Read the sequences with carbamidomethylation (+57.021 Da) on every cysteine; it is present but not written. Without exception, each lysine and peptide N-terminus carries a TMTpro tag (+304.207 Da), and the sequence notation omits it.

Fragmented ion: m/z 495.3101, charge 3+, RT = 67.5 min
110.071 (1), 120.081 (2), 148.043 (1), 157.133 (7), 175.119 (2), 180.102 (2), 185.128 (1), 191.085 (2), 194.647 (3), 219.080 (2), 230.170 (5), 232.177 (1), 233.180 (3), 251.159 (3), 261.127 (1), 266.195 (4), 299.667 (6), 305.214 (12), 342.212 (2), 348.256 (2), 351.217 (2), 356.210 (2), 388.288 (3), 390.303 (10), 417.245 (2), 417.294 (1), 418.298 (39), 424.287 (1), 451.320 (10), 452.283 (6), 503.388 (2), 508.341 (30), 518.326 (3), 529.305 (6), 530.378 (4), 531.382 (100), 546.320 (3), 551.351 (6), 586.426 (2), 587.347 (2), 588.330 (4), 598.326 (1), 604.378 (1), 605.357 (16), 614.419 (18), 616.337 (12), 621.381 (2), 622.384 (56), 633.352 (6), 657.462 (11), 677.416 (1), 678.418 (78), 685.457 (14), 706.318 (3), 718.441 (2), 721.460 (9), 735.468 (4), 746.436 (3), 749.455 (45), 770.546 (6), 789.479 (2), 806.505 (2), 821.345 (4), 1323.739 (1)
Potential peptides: {"ILM[Oxidation]AINGK": 0.99}
Explained intensity: 77%; Cleavages seen: 7 of 7; From protein: Membrane-associated progesterone receptor component 1 (Pgrmc1, P70580); Location: 89-96; Neutral mass: 1482.908 Da
Fragment annotation: 531.382 = b2, 678.418 = b3, 622.384 = y3, 749.455 = b4, 418.298 = b1, 508.341 = y2, 614.419 = b3-CH4SO, 605.357 = y3-NH3, 685.457 = b4-CH4SO, 305.214 = cleaved tag, 451.320 = y1, 390.303 = a1, 721.460 = a4, 157.133 = internal AI-CO, 735.468 = y4, 503.388 = a2, 718.441 = y4-NH3, 191.085 = internal M[Oxidation]A-CO, 806.505 = y5, 219.080 = internal M[Oxidation]A, 789.479 = y5-NH3, 261.127 = internal LM[Oxidation], 604.378 = y3-H2O, 185.128 = internal AI

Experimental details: Origin (species): Rattus norvegicus. Sample details: material: hippocampus; time: aged (70 weeks old at start); tmt mix: ethanol gavage and water gavage rats; fraction: 22. Proteins were subjected to digestion with trypsin. The instrument used was Q Exactive HF.